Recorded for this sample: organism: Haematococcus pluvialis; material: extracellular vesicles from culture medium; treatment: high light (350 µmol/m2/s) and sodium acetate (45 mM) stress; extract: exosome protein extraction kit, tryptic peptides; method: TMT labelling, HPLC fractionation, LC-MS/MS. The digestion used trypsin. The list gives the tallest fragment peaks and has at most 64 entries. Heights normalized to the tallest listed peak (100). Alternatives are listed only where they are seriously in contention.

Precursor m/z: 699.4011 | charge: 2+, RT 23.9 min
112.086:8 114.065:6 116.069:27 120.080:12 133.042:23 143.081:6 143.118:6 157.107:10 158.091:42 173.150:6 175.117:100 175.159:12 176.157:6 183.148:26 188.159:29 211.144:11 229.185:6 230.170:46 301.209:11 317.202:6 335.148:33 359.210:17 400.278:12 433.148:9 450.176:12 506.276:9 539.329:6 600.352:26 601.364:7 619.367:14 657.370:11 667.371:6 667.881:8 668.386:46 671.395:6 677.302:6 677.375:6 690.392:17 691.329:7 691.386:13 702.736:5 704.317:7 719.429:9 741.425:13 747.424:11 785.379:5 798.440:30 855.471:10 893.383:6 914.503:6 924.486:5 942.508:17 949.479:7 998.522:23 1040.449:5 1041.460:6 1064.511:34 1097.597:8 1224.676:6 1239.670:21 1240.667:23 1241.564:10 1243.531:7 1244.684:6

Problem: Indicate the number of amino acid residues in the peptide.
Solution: 12 residues long.

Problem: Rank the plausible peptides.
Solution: [TMT6plex]-AVAEGPTSPLAR
Confidence: high
Alternative assignments: none in contention

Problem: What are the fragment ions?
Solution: 112.086 is immonium R-NH3, 157.107 is y1-H2O, 158.091 is y1-NH3, 175.117 is y1, 230.170 is tag ion, 301.209 is b1, 400.278 is b2, 600.352 is b4, 657.370 is b5, 690.392 is prec-H2O++, 741.425 is y7, 798.440 is y8, 855.471 is b7, 924.486 is b8-H2O, 942.508 is b8, 998.522 is y10, 1097.597 is y11